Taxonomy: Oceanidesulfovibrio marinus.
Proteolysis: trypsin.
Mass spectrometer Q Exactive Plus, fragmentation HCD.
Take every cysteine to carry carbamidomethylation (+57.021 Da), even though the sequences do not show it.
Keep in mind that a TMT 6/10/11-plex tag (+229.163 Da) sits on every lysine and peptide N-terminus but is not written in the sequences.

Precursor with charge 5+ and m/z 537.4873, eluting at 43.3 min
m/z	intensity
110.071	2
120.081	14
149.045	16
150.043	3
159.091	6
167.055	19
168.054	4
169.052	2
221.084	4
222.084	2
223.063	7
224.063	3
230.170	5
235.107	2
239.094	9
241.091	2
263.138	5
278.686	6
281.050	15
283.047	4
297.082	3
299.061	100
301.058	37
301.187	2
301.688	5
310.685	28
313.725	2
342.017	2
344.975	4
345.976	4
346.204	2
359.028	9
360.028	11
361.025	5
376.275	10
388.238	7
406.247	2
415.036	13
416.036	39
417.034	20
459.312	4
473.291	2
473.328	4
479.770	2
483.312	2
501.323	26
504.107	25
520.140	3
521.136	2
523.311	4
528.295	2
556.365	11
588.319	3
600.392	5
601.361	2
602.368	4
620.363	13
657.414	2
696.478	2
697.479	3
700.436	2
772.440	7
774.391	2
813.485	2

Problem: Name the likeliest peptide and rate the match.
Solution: {"ASLVGDFNDWDKDAAPM(ox)K": "firm, 99%"}

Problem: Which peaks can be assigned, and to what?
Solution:
120.081 → imm(F)
159.091 → imm(W)
230.170 → tag ion
278.686 → y3-CH4SO++
310.685 → y3++
346.204 → y4++
376.275 → y1
388.238 → b2
459.312 → y2-CH4SO
473.328 → a3
483.312 → b3-H2O
501.323 → b3
523.311 → y2
556.365 → y3-CH4SO
588.319 → int DKD
600.392 → b4
620.363 → y3
657.414 → b5
772.440 → b6